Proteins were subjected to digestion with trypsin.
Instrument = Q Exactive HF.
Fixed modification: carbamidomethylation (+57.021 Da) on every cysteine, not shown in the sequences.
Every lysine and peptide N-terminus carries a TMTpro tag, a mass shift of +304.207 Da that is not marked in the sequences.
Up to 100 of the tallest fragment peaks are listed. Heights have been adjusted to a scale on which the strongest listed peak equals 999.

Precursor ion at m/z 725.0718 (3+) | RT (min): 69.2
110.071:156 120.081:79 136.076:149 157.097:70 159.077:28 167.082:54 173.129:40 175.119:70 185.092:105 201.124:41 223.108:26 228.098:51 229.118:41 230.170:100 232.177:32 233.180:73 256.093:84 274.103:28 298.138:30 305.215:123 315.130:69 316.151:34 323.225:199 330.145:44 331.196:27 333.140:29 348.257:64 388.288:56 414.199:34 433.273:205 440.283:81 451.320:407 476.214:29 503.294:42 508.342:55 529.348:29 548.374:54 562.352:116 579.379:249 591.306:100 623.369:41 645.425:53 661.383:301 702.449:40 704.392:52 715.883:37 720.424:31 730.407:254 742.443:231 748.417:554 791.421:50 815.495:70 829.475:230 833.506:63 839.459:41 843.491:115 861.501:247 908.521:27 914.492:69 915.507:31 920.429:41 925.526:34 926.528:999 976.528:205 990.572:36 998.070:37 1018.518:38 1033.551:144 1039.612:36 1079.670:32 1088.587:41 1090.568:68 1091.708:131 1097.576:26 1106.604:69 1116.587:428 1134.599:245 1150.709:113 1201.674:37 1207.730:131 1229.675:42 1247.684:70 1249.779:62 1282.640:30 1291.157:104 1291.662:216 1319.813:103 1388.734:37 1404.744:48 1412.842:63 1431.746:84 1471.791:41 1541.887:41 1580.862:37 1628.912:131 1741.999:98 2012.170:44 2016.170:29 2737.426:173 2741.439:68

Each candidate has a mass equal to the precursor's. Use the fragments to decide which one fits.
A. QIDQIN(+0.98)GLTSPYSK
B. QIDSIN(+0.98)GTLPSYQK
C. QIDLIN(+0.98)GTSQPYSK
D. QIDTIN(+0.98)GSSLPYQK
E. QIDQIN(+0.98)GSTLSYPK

B fits best. Count of matched b and y ions: 3 for A, 14 for B, 5 for C, 8 for D and 4 for E.

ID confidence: 99%
Identified fragments:
immonium Y 136.08
int PS-CO 157.10
int GT 159.08
int PS-H2O 167.08
int SI-CO 173.13
int PS 185.09
int SI 201.12
int ID 229.12
int N(+0.98)GT-H2O 256.09
int N(+0.98)GT 274.10
int IDS-H2O 298.14
intact tag 305.22
int IDS 316.15
b1 433.27
y1 451.32
int PSYQ 476.21
y2-NH3 562.35
y2 579.38
b3 661.38
y10-H2O^2+ 704.39
a4 720.42
b4-H2O 730.41
y3 742.44
b4 748.42
y4 829.48
a5 833.51
b5-H2O 843.49
b5 861.50
y5-H2O 908.52
y5 926.53
b6 976.53
b7 1033.55
y6 1039.61
a8 1106.60
b8-H2O 1116.59
b8 1134.60
b9-H2O 1229.68
b9 1247.68